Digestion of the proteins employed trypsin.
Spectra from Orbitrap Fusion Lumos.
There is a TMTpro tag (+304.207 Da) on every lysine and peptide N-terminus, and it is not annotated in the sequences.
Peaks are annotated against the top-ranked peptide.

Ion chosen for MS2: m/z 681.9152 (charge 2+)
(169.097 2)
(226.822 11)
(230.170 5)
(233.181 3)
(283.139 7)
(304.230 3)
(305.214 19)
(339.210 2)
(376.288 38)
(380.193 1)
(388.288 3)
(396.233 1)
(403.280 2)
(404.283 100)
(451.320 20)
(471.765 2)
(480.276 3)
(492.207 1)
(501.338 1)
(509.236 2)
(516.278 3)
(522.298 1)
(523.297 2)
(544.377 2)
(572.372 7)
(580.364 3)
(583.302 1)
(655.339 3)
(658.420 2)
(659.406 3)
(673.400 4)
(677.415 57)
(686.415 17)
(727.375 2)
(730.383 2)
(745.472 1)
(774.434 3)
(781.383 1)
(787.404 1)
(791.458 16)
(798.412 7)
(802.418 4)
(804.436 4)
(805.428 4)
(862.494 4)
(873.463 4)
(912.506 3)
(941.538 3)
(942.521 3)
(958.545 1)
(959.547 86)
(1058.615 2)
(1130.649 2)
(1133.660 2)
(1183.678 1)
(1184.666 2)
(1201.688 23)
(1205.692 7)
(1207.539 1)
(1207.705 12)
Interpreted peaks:
  169.097 internal PA
  283.139 internal PAN
  305.214 intact tag
  376.288 a1
  380.193 internal PANP
  396.233 y4^2
  404.283 b1
  451.320 y1
  471.765 y6-NH3^2
  480.276 y6^2
  501.338 b2
  509.236 internal PANPE
  544.377 a3
  572.372 b3
  580.364 y2
  658.420 a4
  659.406 y3-H2O
  673.400 precursor-NH3^2
  677.415 y3
  686.415 b4
  774.434 y4-NH3
  791.458 y4
  862.494 y5
  912.506 b6
  941.538 y6-H2O
  942.521 y6-NH3
  959.547 y6
Possible peptides:
1. VPANPEK (high)
Formula: C49[13C]14H105N11[15N]4O17 | Monoisotopic mass: 1361.8164 Da | Mass error: -0.4 ppm | Matched intensity: 77% | Backbone bonds with an ion: 6 of 6 | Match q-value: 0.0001 | Residues the ladder does not order: none